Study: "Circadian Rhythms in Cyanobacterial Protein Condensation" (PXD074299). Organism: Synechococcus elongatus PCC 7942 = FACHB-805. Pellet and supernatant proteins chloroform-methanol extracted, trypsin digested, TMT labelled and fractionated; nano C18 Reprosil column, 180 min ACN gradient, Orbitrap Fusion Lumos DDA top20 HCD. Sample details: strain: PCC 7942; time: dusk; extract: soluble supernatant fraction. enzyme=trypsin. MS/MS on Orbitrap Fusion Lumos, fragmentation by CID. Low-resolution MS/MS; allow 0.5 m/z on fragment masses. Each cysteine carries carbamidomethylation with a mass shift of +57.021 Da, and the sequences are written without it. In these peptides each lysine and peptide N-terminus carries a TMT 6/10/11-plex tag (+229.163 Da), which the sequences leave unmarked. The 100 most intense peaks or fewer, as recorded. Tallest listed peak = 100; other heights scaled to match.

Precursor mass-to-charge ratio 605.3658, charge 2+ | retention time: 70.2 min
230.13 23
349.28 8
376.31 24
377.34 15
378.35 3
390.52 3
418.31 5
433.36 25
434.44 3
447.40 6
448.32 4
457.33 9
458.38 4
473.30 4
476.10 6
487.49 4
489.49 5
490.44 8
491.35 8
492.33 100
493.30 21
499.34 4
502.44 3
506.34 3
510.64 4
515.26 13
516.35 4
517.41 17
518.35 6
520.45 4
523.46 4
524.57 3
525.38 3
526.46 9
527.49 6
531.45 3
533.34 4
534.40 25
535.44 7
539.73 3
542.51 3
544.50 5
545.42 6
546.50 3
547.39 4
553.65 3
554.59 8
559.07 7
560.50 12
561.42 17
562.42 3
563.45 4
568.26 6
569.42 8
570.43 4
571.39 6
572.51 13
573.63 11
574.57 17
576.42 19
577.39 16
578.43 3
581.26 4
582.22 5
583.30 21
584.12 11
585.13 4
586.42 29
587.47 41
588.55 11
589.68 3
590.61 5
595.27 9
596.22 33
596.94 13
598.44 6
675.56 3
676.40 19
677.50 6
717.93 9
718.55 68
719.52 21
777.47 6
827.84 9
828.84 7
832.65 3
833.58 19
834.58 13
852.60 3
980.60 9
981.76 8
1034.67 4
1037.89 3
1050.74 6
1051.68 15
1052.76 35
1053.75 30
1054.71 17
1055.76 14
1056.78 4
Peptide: FDIATGK - low or FDLATGK - very low
The sequence fits with Ile and with Leu.
Precursor neutral mass: 1208.717 Da
Labelled peaks under the best match:
  349.28 a1
  376.31 y1
  377.34 b1
  378.35 b1 isotope
  433.36 y2
  434.44 y2 isotope
  492.33 b2
  493.30 b2 isotope
  517.41 y3-NH3
  518.35 y3-NH3 isotope
  534.40 y3
  535.44 y3 isotope
  587.47 b3-H2O
  588.55 b3-H2O isotope
  596.22 parent-H2O++
  676.40 b4
  677.50 b4 isotope
  718.55 y5
  719.52 y5 isotope
  777.47 b5
  833.58 y6